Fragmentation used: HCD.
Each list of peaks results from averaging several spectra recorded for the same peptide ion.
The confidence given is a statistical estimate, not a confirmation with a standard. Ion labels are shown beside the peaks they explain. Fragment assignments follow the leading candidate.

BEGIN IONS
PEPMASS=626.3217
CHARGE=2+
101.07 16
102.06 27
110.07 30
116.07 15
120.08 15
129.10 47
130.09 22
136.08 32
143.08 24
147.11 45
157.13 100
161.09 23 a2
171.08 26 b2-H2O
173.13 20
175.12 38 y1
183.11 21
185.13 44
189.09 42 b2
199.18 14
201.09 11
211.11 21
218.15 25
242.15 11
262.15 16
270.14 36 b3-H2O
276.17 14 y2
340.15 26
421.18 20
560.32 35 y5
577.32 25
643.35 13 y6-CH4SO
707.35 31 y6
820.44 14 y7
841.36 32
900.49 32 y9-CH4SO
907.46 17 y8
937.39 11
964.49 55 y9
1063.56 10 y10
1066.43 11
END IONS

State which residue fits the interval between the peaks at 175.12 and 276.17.
The residue mass of threonine (T) is 101.05, which matches the gap of 101.05.

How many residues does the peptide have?
Residue count: 12.

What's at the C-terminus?
R (arginine).

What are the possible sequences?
{"STVGSLM(ox)GNLTR": "firm"}

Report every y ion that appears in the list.
y1, y2, y5, y6, y7, y8, y9 and y10.

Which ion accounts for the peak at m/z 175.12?
The peak at m/z 175.12 is assigned to y1, which represents the last residue (R), charge 1+.